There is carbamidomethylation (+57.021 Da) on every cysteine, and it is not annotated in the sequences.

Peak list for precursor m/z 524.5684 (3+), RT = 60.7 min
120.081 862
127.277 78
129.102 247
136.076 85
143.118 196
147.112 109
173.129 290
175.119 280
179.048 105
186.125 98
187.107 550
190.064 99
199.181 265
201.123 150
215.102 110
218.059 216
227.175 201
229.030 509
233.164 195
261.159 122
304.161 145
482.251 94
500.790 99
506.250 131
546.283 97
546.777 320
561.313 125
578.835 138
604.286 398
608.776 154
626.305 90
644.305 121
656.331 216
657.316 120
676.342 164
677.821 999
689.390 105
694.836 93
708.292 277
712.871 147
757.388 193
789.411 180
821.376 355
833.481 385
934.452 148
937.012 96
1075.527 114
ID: GCFDEFNRLEER (very high, 99%)
Calculated monoisotopic mass: 1570.6834 Da
Protein: Cytoplasmic dynein 1 heavy chain 1 (DYNC1H1, Q14204)
Residues: 1955-1966
Organism: Homo sapiens
Precursor neutral mass: 1570.683 Da
Specificity: one end was not made by the enzyme
Peak identities: 677.821 -> y(10)++, 120.081 -> F immonium, 604.286 -> y(9)++, 546.777 -> y(8)++, 175.119 -> y(1)+, 218.059 -> b(2)+, 304.161 -> y(2)+, 190.064 -> a(2)+, 546.283 -> y(4)+, 482.251 -> y(7)++

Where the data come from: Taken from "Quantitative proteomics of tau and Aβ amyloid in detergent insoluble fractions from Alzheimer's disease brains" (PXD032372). The sample was taken from Homo sapiens. Sample details: material: frontal cortex; clinical group: Alzheimer's disease. For digestion, trypsin was used. MS2 spectra: HCD, acquired on Orbitrap Eclipse.